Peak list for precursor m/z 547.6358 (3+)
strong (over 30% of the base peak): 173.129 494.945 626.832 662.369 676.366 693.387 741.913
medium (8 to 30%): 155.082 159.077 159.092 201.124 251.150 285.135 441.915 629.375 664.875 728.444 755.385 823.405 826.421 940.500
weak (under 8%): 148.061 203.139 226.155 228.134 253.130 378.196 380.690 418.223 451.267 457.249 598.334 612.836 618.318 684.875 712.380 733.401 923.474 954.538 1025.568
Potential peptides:
- GTPGFRAPEVARGNVI, very high, 99%
Calculated mass: 1639.8794 Da
Error: +3.7 ppm
Intensity explained: 41%
Bonds covered: 7 of 15
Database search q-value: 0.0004
Protein match: Leucine-rich repeat serine/threonine-protein kinase 2 (Lrrk2, Q5S006)
Precursor neutral mass: 1639.886 Da
Marked peaks:
159.077 → b2
228.134 → a3
494.945 → y14 3+
629.375 → y6
664.875 → y12 2+
684.875 → y13-NH3 2+
693.387 → y13 2+
728.444 → y7
733.401 → y14-NH3 2+
741.913 → y14 2+
954.538 → y9
1025.568 → y10

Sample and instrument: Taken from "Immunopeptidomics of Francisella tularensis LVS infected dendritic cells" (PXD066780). Digestion: none; peptides measured without protease treatment. Instrument for these spectra: Q Exactive.